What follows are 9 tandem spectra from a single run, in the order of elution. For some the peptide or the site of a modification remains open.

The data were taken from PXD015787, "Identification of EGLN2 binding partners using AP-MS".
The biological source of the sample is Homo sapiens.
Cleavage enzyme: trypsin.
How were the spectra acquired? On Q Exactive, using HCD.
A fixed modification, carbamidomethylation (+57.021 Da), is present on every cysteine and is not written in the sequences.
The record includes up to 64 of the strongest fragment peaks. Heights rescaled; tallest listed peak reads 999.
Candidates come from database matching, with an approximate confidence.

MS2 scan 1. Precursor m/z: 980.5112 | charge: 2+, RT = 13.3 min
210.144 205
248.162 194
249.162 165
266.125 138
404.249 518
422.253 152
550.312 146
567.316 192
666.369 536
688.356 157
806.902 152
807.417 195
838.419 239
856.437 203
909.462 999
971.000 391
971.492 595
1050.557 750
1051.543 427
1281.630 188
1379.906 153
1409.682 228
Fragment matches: y2 (248.162); internal HQ (266.125); y4 (404.249); b4 (422.253); b5 (550.312); y5 (567.316); b15(2+) (806.902); b16(2+) (856.437); y9 (909.462); prec-18(2+) (971.000); prec-17(2+) (971.492); b9 (1050.557); y12 (1281.630)
Sequence: KGVHQKEGWPSSAYGVTK as its M+1 isotope (confidence 0.90)
Share of listed intensity explained: 67%; Source protein: Carbonyl reductase [NADPH] 1 (CBR1, P16152); Protein's organism: Homo sapiens; Order not shown by the fragments: K1-H4, E7-W9, P10-A13, T17-K18

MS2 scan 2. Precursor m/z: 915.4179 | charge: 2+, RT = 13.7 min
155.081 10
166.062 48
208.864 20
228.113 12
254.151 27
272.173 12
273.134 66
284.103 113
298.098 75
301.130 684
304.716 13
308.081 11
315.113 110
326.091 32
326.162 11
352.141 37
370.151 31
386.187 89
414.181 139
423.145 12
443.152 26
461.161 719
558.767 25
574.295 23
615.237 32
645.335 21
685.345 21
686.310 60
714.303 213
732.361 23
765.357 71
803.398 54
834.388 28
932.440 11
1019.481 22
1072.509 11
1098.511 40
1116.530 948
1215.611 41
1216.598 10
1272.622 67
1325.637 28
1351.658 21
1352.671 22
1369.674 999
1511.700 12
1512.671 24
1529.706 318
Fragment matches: internal PG (155.081); internal PGV (254.151); y2 (272.173); a2 (273.134); internal HC (298.098); b2 (301.130); internal CPG (315.113); internal CPGV (414.181); b3-18 (443.152); b3 (461.161); y12(2+) (558.767); y6 (574.295); b5 (615.237); y7 (645.335); y15(2+) (685.345); a6 (686.310); b6 (714.303); y8 (732.361); y16(2+) (765.357); y9 (803.398); y10 (932.440); y11 (1019.481); y12-18 (1098.511); y12 (1116.530); y14 (1272.622); y15-18 (1351.658); y15-18 isotope (1352.671); y15 (1369.674); y16-18 (1511.700); y16-17 (1512.671); y16 (1529.706)
Sequence: YHCPGVPSEASAGSGTPR (confidence 0.99)
Precursor error: +2.7 ppm; Share of listed intensity explained: 90%; Source protein: Prolyl hydroxylase EGLN2 (EGLN2, Q96KS0); Protein's organism: Homo sapiens; Cleavage: one end was not made by the enzyme; Order not shown by the fragments: Y1-H2, G13-T16, P17-R18

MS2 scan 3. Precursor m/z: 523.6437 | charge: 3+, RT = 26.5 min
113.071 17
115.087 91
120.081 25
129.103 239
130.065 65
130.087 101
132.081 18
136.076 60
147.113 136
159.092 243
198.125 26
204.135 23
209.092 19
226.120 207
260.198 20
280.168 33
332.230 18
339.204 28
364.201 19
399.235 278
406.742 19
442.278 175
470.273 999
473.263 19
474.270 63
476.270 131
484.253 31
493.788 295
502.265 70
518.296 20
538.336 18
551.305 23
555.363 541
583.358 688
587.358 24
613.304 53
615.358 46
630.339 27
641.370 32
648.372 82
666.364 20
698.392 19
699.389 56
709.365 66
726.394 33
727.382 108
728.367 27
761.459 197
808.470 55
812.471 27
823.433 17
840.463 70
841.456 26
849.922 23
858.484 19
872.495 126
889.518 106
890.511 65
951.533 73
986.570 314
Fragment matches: y1-18 (129.103); y1-17 (130.087); Imm-Y (136.076); y1 (147.113); internal PQ-28 (198.125); internal PQ (226.120); y2 (260.198); internal IPQ (339.204); b3 (399.235); a4 (442.278); b4 (470.273); y8(2+) (493.788); internal ID(-18.01)KY (502.265); a5 (555.363); b5 (583.358); y11-18(2+) (641.370); y5 (648.372); internal PQID(-18.01)KY (727.382); y6 (761.459); b7 (808.470); y7-17 (872.495); y7 (889.518); y8 (986.570)
Sequence: RIEAIPQID(-18.01)KYLK (confidence 0.85)
Precursor error: +0.4 ppm; Share of listed intensity explained: 75%; Source protein: Glutathione S-transferase class-mu 26 kDa isozyme (P08515); Protein's organism: Schistosoma japonicum; Order not shown by the fragments: R1-E3, D9-Y11

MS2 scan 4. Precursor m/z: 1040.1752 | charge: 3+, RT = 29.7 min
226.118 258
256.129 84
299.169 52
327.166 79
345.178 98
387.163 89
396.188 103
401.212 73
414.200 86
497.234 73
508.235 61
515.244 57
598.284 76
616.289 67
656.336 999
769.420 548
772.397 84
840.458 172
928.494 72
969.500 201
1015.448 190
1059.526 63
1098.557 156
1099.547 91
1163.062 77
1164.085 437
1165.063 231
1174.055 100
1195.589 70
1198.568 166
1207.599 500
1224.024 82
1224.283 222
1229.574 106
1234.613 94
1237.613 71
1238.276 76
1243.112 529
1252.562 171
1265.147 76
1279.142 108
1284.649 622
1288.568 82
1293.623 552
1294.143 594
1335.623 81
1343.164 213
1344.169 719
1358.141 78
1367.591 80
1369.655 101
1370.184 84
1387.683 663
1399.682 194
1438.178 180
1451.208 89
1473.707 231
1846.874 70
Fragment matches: b3-18 (226.118); internal ASP (256.129); b4-18 (327.166); b4 (345.178); b5-18 (414.200); b6-18 (515.244); b7-18 (616.289); y8 (772.397); y9 (928.494); y23(2+) (1164.085); b24-18(2+) (1165.063); b24(2+) (1174.055); y24-18(2+) (1198.568); y24(2+) (1207.599); y25-17(2+) (1234.613); y25(2+) (1243.112); b26(2+) (1279.142); y13 (1284.649); y26(2+) (1293.623); y27-17(2+) (1335.623); b27(2+) (1343.164); y27(2+) (1344.169); y28(2+) (1387.683); y14 (1399.682); y29(2+) (1438.178); b29(2+) (1451.208); y30(2+) (1473.707)
Sequence: ATATSTTASPLRDGFGGQDGGELRPLQSEGAA (confidence 0.90)
Precursor error: +2.4 ppm; Share of listed intensity explained: 57%; Source protein: Prolyl hydroxylase EGLN2 (EGLN2, Q96KS0); Protein's organism: Homo sapiens; Cleavage: one end was not made by the enzyme; Order not shown by the fragments: A1-T2, P10-Q18, G20-L23, P25-L26, S28-E29, G30-A32

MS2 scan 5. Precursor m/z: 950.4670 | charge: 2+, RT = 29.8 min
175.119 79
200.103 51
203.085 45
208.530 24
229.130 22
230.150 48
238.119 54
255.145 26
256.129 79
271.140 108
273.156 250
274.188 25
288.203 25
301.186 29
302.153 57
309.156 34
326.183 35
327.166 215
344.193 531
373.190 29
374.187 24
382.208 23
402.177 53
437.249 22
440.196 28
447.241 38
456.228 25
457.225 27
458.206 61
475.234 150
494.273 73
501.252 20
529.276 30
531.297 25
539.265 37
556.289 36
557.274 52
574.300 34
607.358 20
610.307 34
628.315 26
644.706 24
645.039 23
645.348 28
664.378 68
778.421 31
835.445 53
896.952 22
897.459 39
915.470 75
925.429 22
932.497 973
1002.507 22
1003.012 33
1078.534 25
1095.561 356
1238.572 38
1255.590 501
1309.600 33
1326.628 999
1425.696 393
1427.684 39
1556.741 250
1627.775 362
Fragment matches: y1 (175.119); internal AM (203.085); b2-18 (255.145); b2-17 (256.129); b2 (273.156); y2 (274.188); internal AMV (302.153); b3-18 (326.183); b3-17 (327.166); b3 (344.193); internal AMVA (373.190); internal K(+43.01)AM (374.187); y3 (437.249); a4 (447.241); b4-18 (457.225); b4-17 (458.206); b4 (475.234); y4 (494.273); b5-18 (556.289); b5-17 (557.274); b5 (574.300); y5 (607.358); b6-17 (628.315); y6 (664.378); y7 (778.421); y8 (835.445); y9-17 (915.470); y9 (932.497); y10-17 (1078.534); y10 (1095.561); y11-17 (1238.572); y11 (1255.590); y12-17 (1309.600); y12 (1326.628); y13 (1425.696); y14 (1556.741); y15 (1627.775)
Sequence: TK(+43.01)AMVACYPGNGLGYVR (confidence 0.85)
Precursor error: +3.3 ppm; Share of listed intensity explained: 87%; Source protein: Prolyl hydroxylase EGLN2 (EGLN2, Q96KS0); Protein's organism: Homo sapiens; Order not shown by the fragments: T1-K2

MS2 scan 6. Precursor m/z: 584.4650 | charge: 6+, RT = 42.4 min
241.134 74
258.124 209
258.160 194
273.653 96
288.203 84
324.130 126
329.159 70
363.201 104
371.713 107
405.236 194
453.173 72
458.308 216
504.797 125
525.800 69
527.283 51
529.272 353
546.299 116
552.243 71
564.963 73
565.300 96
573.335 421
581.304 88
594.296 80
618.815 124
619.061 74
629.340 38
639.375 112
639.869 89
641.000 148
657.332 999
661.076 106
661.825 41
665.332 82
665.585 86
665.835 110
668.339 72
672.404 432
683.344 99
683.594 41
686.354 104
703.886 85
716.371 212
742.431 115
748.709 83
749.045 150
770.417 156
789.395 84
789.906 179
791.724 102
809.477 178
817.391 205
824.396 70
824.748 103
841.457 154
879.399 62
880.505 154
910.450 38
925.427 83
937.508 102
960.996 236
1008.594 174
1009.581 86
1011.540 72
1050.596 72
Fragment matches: internal AW (258.124); y2 (288.203); internal EGH (324.130); internal RGD (329.159); y7(2+) (405.236); internal EGHE (453.173); y4 (458.308); b5 (529.272); y5 (573.335); prec-18(6+) (581.304); a6 (629.340); b6 (657.332); y6 (672.404); b7 (770.417); b8 (841.457); y8 (880.505); y9 (1011.540)
Sequence: SIRGDQIAWVEGHEPGCRSIGALMAHVDAVIR as its M+1 isotope (confidence 0.90)
Share of listed intensity explained: 44%; Source protein: Prolyl hydroxylase EGLN2 (EGLN2, Q96KS0); Protein's organism: Homo sapiens; Order not shown by the fragments: S1-D5, W9-L23, A29-V30, I31-R32

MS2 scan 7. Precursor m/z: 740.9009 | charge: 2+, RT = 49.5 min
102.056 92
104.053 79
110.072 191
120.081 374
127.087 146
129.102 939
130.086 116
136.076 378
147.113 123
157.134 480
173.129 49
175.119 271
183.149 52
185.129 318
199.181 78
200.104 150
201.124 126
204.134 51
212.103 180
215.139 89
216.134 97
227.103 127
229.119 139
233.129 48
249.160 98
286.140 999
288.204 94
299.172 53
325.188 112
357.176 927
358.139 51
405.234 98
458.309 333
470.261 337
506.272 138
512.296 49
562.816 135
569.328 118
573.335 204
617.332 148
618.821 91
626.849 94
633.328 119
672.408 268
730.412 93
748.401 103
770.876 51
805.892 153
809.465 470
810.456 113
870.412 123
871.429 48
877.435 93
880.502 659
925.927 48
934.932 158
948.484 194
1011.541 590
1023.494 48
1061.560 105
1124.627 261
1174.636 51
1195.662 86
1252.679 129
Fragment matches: Imm-M (104.053); Imm-H (110.072); internal AL-28 (157.134); y1 (175.119); internal AL (185.129); a2 (201.124); b2 (229.119); b3 (286.140); y2 (288.204); b4 (357.176); y7(2+) (405.234); y4 (458.309); b5 (470.261); y9(2+) (506.272); y10(2+) (562.816); y5 (573.335); y12(2+) (626.849); y6 (672.408); y7 (809.465); y8 (880.502); y9 (1011.541); b10 (1023.494); y10 (1124.627); y11 (1195.662); y12 (1252.679)
Sequence: (+27.99)-SIGALMAHVDAVIR (confidence 0.60); S(+27.99)IGALMAHVDAVIR (confidence 0.25)
The peaks do not settle the modification site.
Source protein: Prolyl hydroxylase EGLN2 (EGLN2, Q96KS0); Protein's organism: Homo sapiens

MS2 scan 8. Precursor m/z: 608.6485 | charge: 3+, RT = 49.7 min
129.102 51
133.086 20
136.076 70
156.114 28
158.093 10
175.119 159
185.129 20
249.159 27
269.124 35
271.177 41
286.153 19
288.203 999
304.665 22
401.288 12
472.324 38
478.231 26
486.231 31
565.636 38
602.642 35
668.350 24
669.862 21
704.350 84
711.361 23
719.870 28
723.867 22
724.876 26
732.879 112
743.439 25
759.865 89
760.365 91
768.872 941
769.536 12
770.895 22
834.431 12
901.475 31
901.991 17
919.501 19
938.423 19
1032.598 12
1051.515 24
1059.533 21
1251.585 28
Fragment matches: y1-17 (158.093); y1 (175.119); b2-17 (269.124); y2-17 (271.177); b2 (286.153); y2 (288.203); b4 (486.231); y15(3+) (565.636); prec-18(3+) (602.642); y12(2+) (669.862); b13(2+) (711.361); y7 (743.439); b14-18(2+) (759.865); b14-17(2+) (760.365); b14(2+) (768.872)
Sequence: ERAEISMLEGAVLDIR + a sodium ion in place of a proton (+21.982 Da) (site open) (confidence 0.40)

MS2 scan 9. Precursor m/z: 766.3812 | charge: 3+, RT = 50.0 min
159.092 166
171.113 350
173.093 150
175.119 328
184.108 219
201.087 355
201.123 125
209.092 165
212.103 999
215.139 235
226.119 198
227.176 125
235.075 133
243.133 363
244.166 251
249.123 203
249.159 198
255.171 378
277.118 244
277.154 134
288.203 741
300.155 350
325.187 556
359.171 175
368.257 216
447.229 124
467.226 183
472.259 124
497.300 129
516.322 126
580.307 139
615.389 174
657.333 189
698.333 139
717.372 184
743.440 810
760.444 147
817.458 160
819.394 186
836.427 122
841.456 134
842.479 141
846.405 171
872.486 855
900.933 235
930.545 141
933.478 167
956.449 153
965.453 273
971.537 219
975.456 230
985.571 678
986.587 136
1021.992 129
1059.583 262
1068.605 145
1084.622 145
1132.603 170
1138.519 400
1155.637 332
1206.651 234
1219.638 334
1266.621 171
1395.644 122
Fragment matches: y1 (175.119); a2 (227.176); b2 (255.171); b3 (368.257); y3 (467.226); b4 (497.300); y4 (580.307); y10(2+) (698.333); y5 (717.372); y12(2+) (819.394); y6 (846.405); y13(2+) (900.933); y14-18(2+) (956.449); y14(2+) (965.453); y7 (975.456); y15(2+) (1021.992); y8 (1138.519); y9 (1266.621); y10 (1395.644)
Sequence: (+27.99)-LLLEYLEEKYEEHLYER (confidence 0.85)
Precursor error: -2.0 ppm; Share of listed intensity explained: 24%; Source protein: Glutathione S-transferase class-mu 26 kDa isozyme (P08515); Protein's organism: Schistosoma japonicum; Order not shown by the fragments: L1-L2, L6-E7, Y15-E16